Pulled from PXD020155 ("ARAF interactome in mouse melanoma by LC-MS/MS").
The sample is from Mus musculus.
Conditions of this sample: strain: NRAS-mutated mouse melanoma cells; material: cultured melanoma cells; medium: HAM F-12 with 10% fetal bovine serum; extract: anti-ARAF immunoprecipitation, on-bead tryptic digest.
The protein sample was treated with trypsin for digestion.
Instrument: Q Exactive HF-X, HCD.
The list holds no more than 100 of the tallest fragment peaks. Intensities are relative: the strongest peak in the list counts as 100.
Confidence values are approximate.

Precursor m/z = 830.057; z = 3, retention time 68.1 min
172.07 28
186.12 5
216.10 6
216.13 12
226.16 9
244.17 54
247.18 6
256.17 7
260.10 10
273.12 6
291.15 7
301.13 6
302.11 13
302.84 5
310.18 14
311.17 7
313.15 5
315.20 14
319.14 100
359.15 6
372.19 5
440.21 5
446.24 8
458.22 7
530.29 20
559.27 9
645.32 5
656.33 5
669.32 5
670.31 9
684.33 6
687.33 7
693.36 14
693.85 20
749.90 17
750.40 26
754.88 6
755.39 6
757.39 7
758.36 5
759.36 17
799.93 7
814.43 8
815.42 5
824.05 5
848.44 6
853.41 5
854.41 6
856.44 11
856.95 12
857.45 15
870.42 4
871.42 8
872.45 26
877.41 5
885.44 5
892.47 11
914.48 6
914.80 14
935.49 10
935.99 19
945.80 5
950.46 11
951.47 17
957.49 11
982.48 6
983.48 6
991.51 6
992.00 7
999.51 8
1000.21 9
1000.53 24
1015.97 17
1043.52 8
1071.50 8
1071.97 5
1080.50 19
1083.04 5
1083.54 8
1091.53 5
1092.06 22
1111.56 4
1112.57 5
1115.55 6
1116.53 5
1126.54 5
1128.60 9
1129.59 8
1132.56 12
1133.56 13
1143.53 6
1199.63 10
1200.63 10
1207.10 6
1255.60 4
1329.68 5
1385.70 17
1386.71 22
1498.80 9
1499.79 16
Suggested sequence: [+42.0106]-ASKEMFEDTVEERVINEEYK
Reliability: 0.90
Competing matches: none
PTMs: acetylation on the N-terminus
Elemental formula: C107H166N26O40S
Theoretical neutral mass: 2487.1475 Da
Share of listed intensity explained: 10%
Order not shown by the fragments: A1-K3, F6-D8, T9-E18, Y19-K20
Annotation:
1080.50  y17++
1015.97  y16++
310.18  y2
950.46  y15++
1071.50  y17-H2O++
458.22  b4
311.17  b3-H2O
755.39  y12++ iso1
754.88  y12++
824.05  precursor-H2O+++
1071.97  y17-NH3++
440.21  b4-H2O